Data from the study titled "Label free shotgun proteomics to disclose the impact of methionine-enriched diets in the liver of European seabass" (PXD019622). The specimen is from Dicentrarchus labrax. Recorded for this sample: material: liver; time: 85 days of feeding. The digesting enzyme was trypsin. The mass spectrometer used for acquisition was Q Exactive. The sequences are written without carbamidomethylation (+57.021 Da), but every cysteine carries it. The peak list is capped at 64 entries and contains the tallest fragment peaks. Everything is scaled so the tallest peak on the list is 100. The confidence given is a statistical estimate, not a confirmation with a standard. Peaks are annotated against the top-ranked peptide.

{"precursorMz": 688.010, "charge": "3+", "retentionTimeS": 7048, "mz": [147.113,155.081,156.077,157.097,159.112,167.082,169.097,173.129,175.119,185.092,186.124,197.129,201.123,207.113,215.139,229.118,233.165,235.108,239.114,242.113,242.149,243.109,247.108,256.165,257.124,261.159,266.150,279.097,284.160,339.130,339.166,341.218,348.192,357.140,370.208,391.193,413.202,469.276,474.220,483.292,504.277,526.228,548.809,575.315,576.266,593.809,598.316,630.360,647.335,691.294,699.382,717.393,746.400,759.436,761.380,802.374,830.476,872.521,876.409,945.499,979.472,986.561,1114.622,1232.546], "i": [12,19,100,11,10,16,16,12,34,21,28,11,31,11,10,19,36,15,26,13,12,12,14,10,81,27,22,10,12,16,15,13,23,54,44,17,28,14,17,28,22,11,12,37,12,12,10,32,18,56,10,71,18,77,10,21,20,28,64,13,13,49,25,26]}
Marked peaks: 155.081 is internal-PG, 156.077 is y1, 157.097 is internal-PS-CO, 167.082 is internal-PS-H2O, 169.097 is b2-NH3, 173.129 is internal-LS-CO, 185.092 is internal-PS, 186.124 is b2, 197.129 is internal-LT-H2O, 201.123 is internal-LS, 207.113 is internal-SF-CO, 215.139 is internal-LT, 229.118 is internal-VE, 233.165 is internal-FL-CO, 235.108 is internal-SF, 239.114 is y2-H2O, 242.113 is internal-PGS, 242.149 is y4²⁺, 257.124 is y2, 261.159 is internal-FL, 266.150 is b3-NH3, 279.097 is internal-YD, 284.160 is internal-PSV, 348.192 is internal-LSF, 357.140 is internal-DPGS, 370.208 is b4, 413.202 is internal-PSVE, 469.276 is b5, 483.292 is y4, 576.266 is internal-PSVEY, 593.809 is y11²⁺, 598.316 is b6, 630.360 is y5, 691.294 is internal-PSVEYD, 699.382 is y6-H2O, 717.393 is y6, 761.380 is b7, 830.476 is y7, 876.409 is b8, 945.499 is y8, 1232.546 is b12
Interpretation: GKPSVEYDPGSDLSFLLTH
Confidence in the match: 0.99
Chemical formula: C93H140N22O31; Explained intensity: 68%; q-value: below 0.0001; Measured neutral mass: 2061.008 Da; Order not fixed by the main ion series: G1-K2, P3-S4, P9-S11